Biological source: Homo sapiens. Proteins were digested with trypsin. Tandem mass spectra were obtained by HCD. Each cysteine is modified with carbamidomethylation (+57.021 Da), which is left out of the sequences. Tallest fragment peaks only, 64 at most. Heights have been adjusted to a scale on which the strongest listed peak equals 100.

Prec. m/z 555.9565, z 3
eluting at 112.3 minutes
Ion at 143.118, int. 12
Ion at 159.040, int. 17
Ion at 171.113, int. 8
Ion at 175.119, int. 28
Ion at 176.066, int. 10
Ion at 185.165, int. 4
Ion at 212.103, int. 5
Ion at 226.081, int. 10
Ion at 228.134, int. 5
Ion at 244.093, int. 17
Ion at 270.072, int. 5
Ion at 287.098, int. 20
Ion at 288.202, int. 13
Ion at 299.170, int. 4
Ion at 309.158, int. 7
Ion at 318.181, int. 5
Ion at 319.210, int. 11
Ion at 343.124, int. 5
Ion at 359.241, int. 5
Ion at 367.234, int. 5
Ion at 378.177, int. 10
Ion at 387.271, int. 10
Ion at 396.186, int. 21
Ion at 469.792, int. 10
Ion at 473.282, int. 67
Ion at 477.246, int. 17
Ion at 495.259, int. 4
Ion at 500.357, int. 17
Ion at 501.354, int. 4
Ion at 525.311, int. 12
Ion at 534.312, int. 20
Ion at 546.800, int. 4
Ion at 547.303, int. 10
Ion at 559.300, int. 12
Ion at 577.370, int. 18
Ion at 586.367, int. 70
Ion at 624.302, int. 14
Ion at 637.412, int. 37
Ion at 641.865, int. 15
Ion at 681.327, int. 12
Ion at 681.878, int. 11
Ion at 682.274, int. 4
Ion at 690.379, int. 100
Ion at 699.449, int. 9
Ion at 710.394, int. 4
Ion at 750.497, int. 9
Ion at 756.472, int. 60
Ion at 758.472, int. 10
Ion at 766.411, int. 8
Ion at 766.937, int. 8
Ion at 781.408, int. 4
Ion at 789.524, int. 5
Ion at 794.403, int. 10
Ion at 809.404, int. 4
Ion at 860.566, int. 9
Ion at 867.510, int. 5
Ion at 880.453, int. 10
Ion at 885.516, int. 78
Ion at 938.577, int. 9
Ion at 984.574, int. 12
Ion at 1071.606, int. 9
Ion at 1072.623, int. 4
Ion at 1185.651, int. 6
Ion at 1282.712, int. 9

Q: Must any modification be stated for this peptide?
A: Yes, it carries carbamylation on the N-terminus.

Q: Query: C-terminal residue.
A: R, that is, arginine.

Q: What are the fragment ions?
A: 143.118 int(GL-CO); 159.040 b1; 171.113 int(GL); 175.119 y1; 212.103 int(PN); 228.134 int(LN); 270.072 b2-NH3; 287.098 b2; 288.202 y2; 299.170 int(LNA); 309.158 int(PPN); 359.241 y3; 396.186 int(PPNS); 473.282 y4; 495.259 int(PPNSV); 586.367 y5; 624.302 int(PPNSVE); 641.865 y12^2; 681.878 y13-NH3^2; 682.274 b6; 690.379 y13^2; 699.449 y6; 756.472 y7; 867.510 y8-H2O; 885.516 y8; 984.574 y9; 1071.606 y10; 1185.651 y11; 1282.712 y12

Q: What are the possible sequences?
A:
* [Carbamyl]-DQPPNSVEGLLNALR 99%

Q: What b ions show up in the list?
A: b1, b2 and b6.

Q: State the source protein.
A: CYFIP-related Rac1 interactor B (CYRIB, Q9NUQ9), residues 290 to 304.